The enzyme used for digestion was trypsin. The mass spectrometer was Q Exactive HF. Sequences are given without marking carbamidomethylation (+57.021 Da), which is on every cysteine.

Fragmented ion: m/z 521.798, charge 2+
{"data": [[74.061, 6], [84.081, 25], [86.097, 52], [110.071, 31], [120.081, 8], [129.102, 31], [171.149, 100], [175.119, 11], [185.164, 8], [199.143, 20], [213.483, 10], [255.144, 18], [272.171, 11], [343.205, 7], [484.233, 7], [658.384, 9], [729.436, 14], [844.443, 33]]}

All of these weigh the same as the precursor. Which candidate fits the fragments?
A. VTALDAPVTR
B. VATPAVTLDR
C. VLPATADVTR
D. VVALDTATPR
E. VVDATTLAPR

Choice E, VVDATTLAPR. The b and y ions that match come to 2 for A, 1 for B, 1 for C, 4 for D and 7 for E.

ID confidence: near certain, 99%
What each peak is: {"175.119": "y1", "272.171": "y2", "343.205": "y3", "658.384": "y6", "729.436": "y7", "844.443": "y8", "199.143": "b2", "255.144": "y2-17", "171.149": "a2", "74.061": "imm(T)", "86.097": "imm(L/I)"}